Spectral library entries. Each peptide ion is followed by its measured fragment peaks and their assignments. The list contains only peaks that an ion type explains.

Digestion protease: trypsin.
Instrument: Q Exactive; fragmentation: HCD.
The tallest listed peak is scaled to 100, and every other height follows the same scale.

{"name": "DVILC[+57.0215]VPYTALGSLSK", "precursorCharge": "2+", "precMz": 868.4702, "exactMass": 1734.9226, "peakList": [[129.102, 4, "y1-H2O"], [133.043, 4, "imm C(cam)"], [136.075, 6, "imm Y"], [187.107, 25, "a2"], [199.180, 4, "int(IL-CO)"], [215.102, 42, "b2"], [227.175, 5, "int(IL)"], [232.111, 5, "int(C[+57.0215]V-CO)"], [234.145, 4, "y2"], [242.149, 4, "int(ALG)"], [260.106, 3, "int(C[+57.0215]V)"], [274.121, 11, "int(LC[+57.0215])"], [328.186, 51, "b3"], [387.205, 8, "int(ILC[+57.0215])"], [441.269, 15, "b4"], [491.281, 12, "y5"], [601.300, 9, "b5"], [604.366, 6, "y6"], [675.402, 5, "y7"], [761.414, 4, "y14++"], [776.451, 5, "y8"], [939.512, 4, "y9"], [1018.552, 5, "y10-H2O"], [1036.563, 100, "y10"], [1135.633, 23, "y11"], [1295.664, 27, "y12"], [1302.665, 4, "b12"], [1408.744, 12, "y13"]]}
Match probability: 0.99

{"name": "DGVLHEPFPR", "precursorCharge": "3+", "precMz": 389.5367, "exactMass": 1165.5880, "peakList": [[70.066, 30, "imm P"], [72.081, 29, "imm V"], [84.045, 4, "imm E-H2O"], [86.097, 100, "imm L/I"], [88.040, 10, "a1"], [102.055, 3, "imm E"], [110.072, 14, "imm H"], [120.081, 22, "imm F"], [145.061, 4, "a2"], [158.092, 1, "y1-NH3"], [173.055, 3, "b2"], [175.119, 10, "y1"], [223.155, 2, "int(LH-CO)"], [239.113, 2, "int(HE-CO)"], [249.097, 2, "int(HE-H2O)"], [251.150, 11, "int(LH)"], [255.145, 3, "y2-NH3"], [267.109, 4, "int(HE)"], [272.171, 13, "y2"], [380.191, 4, "int(LHE)"], [391.700, 5, "y6++"], [419.240, 1, "y3"], [516.292, 9, "y4"]]}
Match probability: 0.99

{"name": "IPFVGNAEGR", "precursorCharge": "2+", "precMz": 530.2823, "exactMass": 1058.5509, "peakList": [[84.045, 13, "imm E-H2O"], [86.097, 100, "imm L/I"], [102.055, 15, "imm E"], [112.087, 3, "imm R-NH3"], [120.081, 35, "imm F"], [158.092, 4, "y1-NH3"], [175.119, 25, "y1"], [183.149, 25, "a2"], [187.071, 3, "int(EG)"], [201.087, 3, "int(AE)"], [211.144, 17, "b2"], [217.133, 43, "int(PF-CO)"], [232.140, 12, "y2"], [245.128, 43, "int(PF)"], [344.196, 7, "int(PFV)"], [358.212, 6, "b3"], [361.185, 5, "y3"], [432.218, 4, "y4"], [473.740, 27, "y9++"], [546.262, 5, "y5"], [603.284, 50, "y6"], [702.352, 42, "y7"], [849.422, 27, "y8"], [946.473, 7, "y9"]]}
Match probability: 0.99

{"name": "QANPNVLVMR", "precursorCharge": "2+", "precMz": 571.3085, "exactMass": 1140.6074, "peakList": [[84.045, 33, "imm Q-NH3"], [86.097, 100, "imm L/I"], [87.056, 16, "imm N"], [101.071, 19, "a1"], [158.092, 9, "y1-NH3"], [172.108, 13, "a2"], [175.119, 94, "y1"], [182.092, 22, "b2-H2O"], [183.076, 14, "b2-NH3"], [200.102, 20, "b2"], [296.135, 12, "b3-H2O"], [297.118, 8, "b3-NH3"], [306.160, 9, "y2"], [314.146, 7, "b3"], [405.228, 10, "y3"], [414.740, 12, "y7++"], [518.311, 20, "y4"], [562.311, 20, "precursor-H2O++"], [617.378, 9, "y5"], [731.427, 8, "y6"], [828.475, 42, "y7"], [942.518, 17, "y8"]]}
Match probability: 0.99